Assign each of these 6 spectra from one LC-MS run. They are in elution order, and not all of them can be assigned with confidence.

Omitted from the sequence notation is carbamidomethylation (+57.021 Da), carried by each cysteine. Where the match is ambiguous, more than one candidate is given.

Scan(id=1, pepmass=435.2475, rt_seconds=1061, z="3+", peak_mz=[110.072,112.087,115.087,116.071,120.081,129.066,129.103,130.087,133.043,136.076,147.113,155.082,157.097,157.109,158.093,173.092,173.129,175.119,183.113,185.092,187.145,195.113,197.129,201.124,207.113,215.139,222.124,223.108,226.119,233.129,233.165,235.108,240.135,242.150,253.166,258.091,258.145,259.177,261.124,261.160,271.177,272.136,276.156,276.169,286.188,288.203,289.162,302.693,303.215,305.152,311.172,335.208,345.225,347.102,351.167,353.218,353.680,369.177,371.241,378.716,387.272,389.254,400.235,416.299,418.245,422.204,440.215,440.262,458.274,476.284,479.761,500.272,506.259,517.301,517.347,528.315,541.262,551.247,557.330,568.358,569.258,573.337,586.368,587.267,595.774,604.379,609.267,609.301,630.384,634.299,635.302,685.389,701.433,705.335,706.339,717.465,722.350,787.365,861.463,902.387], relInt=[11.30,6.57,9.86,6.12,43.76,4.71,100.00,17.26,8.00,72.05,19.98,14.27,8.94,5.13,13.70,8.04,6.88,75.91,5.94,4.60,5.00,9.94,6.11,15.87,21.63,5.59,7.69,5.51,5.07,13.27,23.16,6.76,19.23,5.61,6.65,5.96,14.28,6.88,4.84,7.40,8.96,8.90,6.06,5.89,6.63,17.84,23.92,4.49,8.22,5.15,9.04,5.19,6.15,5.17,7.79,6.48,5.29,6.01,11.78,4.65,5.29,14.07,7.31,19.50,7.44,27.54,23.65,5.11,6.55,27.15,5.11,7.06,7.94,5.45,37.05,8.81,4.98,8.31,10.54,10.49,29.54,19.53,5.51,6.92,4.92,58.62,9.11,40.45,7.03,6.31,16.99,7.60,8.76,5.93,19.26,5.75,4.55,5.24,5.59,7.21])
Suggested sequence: EAKEELSTLRK - 95% or EKAEELSTLRK - 5%
Theoretical neutral mass: 1302.7143 Da | Precursor error: +4.9 ppm | Bond coverage: 6 of 10 | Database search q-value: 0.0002 | Neutral mass: 1302.721 Da
Fragment ions for the first candidate: 112.087 -> imm(R-17) | 129.103 -> y1-18 | 130.087 -> y1-17 | 147.113 -> y1 | 173.092 -> a2 | 259.177 -> y4^2 | 286.188 -> y2-17 | 302.693 -> y5^2 | 303.215 -> y2 | 311.172 -> b3-18 | 371.241 -> TLR internal | 416.299 -> y3 | 440.215 -> b4-18 | 458.274 -> STLR internal | 479.761 -> y8-17^2 | 500.272 -> KEEL internal | 517.347 -> y4 | 569.258 -> b5-18 | 586.368 -> y5-18 | 587.267 -> b5 | 604.379 -> y5 | 717.465 -> y6

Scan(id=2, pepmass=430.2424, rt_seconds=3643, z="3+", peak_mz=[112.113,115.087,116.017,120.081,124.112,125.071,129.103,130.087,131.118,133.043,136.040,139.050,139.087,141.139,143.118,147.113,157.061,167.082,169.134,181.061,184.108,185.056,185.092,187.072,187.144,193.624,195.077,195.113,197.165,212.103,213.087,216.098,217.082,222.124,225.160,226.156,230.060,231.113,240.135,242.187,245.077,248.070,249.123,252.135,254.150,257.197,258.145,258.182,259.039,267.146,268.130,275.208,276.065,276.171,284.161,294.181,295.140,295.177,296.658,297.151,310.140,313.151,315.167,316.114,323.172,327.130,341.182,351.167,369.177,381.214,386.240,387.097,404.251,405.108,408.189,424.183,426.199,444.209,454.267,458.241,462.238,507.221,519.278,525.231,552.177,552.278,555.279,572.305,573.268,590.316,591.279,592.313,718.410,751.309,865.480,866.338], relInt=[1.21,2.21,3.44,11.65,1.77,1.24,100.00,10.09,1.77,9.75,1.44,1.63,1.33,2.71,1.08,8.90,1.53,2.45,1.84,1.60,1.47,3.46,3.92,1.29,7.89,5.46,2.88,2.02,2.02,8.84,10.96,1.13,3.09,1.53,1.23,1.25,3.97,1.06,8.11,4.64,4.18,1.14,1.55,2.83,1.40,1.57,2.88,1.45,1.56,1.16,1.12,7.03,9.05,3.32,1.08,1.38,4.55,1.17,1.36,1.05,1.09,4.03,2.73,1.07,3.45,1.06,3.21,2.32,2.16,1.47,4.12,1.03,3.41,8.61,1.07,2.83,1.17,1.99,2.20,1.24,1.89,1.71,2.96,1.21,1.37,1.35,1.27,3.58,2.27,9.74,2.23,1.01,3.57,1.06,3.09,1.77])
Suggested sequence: KKEEGILSQEK - 80%
Neutral mass: 1287.705 Da
Fragment ions: 129.103 -> b2^2 | 130.087 -> y1-17 | 147.113 -> y1 | 193.624 -> b3^2 | 257.197 -> b2 | 258.145 -> b4^2 | 316.114 -> EEG internal | 386.240 -> b3 | 444.209 -> KEEG internal | 555.279 -> b5-17 | 572.305 -> b5

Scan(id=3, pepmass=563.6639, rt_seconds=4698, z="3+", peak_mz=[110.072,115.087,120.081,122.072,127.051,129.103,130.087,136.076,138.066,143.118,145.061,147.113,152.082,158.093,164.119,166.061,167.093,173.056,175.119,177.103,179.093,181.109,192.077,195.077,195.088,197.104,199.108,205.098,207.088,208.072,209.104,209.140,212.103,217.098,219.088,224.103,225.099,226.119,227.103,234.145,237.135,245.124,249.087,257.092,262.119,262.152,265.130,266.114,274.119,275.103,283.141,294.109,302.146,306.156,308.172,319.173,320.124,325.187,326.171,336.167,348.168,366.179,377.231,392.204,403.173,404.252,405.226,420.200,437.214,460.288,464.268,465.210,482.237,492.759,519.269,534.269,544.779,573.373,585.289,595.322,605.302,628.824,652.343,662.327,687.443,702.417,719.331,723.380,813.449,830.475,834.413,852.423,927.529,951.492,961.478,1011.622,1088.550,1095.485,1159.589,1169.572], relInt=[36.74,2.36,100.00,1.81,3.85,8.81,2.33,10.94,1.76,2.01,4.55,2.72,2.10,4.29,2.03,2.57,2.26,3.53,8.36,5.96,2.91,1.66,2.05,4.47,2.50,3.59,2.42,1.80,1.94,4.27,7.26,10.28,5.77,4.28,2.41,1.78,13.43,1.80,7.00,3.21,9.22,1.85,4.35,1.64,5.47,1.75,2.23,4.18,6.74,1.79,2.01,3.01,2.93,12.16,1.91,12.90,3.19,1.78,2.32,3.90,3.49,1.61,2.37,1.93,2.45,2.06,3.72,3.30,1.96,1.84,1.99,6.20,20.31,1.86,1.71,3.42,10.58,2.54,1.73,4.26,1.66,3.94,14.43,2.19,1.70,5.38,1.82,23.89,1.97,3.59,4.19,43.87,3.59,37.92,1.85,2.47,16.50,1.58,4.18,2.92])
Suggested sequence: SHPEVKGPGIGLLGISK - 90%
Theoretical neutral mass: 1687.9621 Da | Precursor error: +4.6 ppm | Bond coverage: 6 of 16 | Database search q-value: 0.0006 | Neutral mass: 1687.970 Da
Fragment ions: 110.072 -> imm(H) | 129.103 -> y1-18 | 130.087 -> y1-17 | 147.113 -> y1 | 197.104 -> a2 | 207.088 -> b2-18 | 217.098 -> b4-18^2 | 225.099 -> b2 | 234.145 -> y2 | 404.252 -> y4 | 687.443 -> y7 | 1011.622 -> y11
Probably mixed in: DGFNPAHVEAGLYGSR [z=3] - 173.056 -> b2 | 175.119 -> y1 | 262.152 -> y2 | 319.173 -> y3 | 320.124 -> b3 | 482.237 -> y4 | 595.322 -> y5 | 652.343 -> y6 | 723.380 -> y7 | 852.423 -> y8 | 951.492 -> y9 | 1088.550 -> y10 | 1095.485 -> b11 | 1159.589 -> y11

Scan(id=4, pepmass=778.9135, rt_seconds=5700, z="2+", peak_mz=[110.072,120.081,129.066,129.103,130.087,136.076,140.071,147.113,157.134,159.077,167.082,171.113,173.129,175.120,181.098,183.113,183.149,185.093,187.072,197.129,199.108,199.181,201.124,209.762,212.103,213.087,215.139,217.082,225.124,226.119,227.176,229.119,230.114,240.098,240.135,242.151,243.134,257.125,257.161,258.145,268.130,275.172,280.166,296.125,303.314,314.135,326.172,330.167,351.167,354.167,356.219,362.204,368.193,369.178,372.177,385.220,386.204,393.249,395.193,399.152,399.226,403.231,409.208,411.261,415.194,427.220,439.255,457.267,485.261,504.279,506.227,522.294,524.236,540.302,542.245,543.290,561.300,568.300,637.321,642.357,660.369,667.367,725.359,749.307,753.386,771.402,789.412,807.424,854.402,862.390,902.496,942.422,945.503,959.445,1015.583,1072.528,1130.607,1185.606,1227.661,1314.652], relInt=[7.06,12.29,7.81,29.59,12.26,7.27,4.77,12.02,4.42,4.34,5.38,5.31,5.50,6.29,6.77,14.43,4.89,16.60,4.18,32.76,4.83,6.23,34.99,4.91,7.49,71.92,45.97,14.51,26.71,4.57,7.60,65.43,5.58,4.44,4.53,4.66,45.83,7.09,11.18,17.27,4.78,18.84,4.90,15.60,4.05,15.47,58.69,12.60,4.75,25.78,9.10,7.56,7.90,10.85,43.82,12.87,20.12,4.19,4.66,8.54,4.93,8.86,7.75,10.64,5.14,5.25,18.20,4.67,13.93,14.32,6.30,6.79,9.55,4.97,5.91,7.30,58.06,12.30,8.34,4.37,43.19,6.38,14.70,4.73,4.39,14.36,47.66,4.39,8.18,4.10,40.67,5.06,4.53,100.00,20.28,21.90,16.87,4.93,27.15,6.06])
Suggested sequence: LDTPDLLEVGTQQK - 99%
Theoretical neutral mass: 1555.8094 Da | Precursor error: +2.0 ppm | Bond coverage: 12 of 13 | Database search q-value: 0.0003 | Neutral mass: 1555.812 Da
Fragment ions: 129.103 -> y1-18 | 130.087 -> y1-17 | 147.113 -> y1 | 201.124 -> a2 | 229.119 -> b2 | 257.161 -> y2-18 | 258.145 -> y2-17 | 275.172 -> y2 | 296.125 -> DTP-18 internal | 314.135 -> DTP internal | 326.172 -> PDL internal | 330.167 -> b3 | 356.219 -> LLE internal | 385.220 -> y3-18 | 386.204 -> y3-17 | 399.226 -> a4 | 403.231 -> y3 | 409.208 -> b4-18 | 415.194 -> GTQQ internal | 427.220 -> b4 | 439.255 -> PDLL internal | 504.279 -> y4 | 524.236 -> b5-18 | 542.245 -> b5 | 543.290 -> y5-18 | 561.300 -> y5 | 568.300 -> PDLLE internal | 637.321 -> b6-18 | 642.357 -> y6-18 | 660.369 -> y6 | 667.367 -> PDLLEV internal | 771.402 -> y7-18 | 789.412 -> y7 | 902.496 -> y8 | 1015.583 -> y9 | 1130.607 -> y10 | 1227.661 -> y11

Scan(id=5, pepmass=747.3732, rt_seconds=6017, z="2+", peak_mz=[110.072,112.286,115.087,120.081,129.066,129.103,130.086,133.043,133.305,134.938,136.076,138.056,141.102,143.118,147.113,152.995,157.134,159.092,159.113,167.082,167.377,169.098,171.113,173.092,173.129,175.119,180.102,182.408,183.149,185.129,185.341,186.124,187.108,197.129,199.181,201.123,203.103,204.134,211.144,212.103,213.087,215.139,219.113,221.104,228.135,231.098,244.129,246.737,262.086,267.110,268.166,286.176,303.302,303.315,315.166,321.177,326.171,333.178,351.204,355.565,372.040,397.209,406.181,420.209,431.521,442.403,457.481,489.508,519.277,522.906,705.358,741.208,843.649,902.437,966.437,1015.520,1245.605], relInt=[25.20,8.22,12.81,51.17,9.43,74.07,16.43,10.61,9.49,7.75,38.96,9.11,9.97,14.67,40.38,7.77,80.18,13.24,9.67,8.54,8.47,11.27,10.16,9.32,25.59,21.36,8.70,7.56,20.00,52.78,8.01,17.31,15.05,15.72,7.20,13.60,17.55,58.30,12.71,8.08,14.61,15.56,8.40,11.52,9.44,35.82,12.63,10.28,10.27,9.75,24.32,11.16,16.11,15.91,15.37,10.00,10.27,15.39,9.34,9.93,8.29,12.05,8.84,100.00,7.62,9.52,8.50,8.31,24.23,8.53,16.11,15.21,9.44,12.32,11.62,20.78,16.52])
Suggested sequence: ALTELM(ox)NWVSEGK - 99%
Theoretical neutral mass: 1492.7232 Da | Precursor error: +5.8 ppm | Bond coverage: 9 of 12 | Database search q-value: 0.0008 | Neutral mass: 1492.732 Da
Fragment ions: 129.103 -> y1-18 | 130.086 -> y1-17 | 147.113 -> y1 | 157.134 -> a2 | 159.092 -> imm(W) | 185.129 -> b2 | 186.124 -> y2-18 | 187.108 -> y2-17 | 204.134 -> y2 | 268.166 -> b3-18 | 286.176 -> b3 | 315.166 -> y3-18 | 333.178 -> y3 | 397.209 -> b4-18 | 420.209 -> y4 | 519.277 -> y5 | 705.358 -> y6 | 902.437 -> y8-64 | 966.437 -> y8 | 1015.520 -> y9-64 | 1245.605 -> y11-64

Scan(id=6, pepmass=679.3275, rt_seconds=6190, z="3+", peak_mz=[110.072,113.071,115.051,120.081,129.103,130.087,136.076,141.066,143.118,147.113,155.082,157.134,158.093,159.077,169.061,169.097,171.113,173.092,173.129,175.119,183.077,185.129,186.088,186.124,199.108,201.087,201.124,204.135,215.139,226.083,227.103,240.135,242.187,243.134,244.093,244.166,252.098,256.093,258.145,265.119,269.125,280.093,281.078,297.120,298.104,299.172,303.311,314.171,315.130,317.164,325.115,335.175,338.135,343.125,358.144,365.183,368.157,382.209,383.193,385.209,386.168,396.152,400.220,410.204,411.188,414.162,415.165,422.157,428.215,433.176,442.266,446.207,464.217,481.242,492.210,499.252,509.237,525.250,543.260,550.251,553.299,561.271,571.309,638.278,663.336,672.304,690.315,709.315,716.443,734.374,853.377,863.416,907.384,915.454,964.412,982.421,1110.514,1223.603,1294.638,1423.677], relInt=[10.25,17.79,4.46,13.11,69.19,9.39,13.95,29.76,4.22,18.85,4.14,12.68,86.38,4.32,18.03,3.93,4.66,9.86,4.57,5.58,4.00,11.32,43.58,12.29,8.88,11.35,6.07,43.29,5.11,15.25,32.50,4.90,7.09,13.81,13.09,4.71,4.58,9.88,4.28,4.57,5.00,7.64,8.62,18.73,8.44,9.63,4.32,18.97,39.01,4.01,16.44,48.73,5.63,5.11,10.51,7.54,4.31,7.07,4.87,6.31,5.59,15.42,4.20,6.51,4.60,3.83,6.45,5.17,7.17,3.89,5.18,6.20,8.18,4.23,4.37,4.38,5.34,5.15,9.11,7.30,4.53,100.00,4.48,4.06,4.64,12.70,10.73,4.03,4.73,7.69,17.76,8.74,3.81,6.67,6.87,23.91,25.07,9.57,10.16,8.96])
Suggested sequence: NAENAIEALKEYEPEMGK - 95%
Theoretical neutral mass: 2034.9568 Da | Precursor error: +1.9 ppm | Bond coverage: 14 of 17 | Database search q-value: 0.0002 | Neutral mass: 2034.961 Da
Fragment ions: 129.103 -> y1-18 | 130.087 -> y1-17 | 136.076 -> imm(Y) | 147.113 -> y1 | 157.134 -> AI-28 internal | 158.093 -> a2 | 169.061 -> b2-17 | 173.092 -> AE-28 internal | 183.077 -> AE-18 internal | 185.129 -> AI internal | 186.088 -> b2 | 186.124 -> y2-18 | 199.108 -> EP-28 internal | 201.087 -> AE internal | 204.135 -> y2 | 215.139 -> IE-28 internal | 226.083 -> EN-18 internal | 227.103 -> EP internal | 240.135 -> KE-18 internal | 242.187 -> LK internal | 243.134 -> IE internal | 244.093 -> EN internal | 258.145 -> KE internal | 297.120 -> b3-18 | 298.104 -> b3-17 | 299.172 -> NAI internal | 314.171 -> AIE internal | 315.130 -> b3 | 317.164 -> y3-18 | 335.175 -> y3 | 358.144 -> PEM internal | 385.209 -> AIEA internal | 386.168 -> AENA internal | 415.165 -> PEMG internal | 422.157 -> EYE internal | 428.215 -> ENAI internal | 442.266 -> EALK internal | 446.207 -> y4-18 | 464.217 -> y4 | 543.260 -> y5-18 | 550.251 -> KEYE internal | 561.271 -> y5 | 672.304 -> y6-18 | 690.315 -> y6 | 853.377 -> y7 | 964.412 -> y8-18 | 982.421 -> y8 | 1110.514 -> y9 | 1223.603 -> y10 | 1294.638 -> y11 | 1423.677 -> y12

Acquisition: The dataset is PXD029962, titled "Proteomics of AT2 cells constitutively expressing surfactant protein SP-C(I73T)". The origin of the sample is Mus musculus. Recorded for this sample: strain: C57BL/6J; material: isolated lung alveolar type 2 cells; genotype: Sftpc I73T knock-in (I73T/CreERT). Digested with trypsin. The fragmentation method was HCD, and the measurements were made on Q Exactive HF.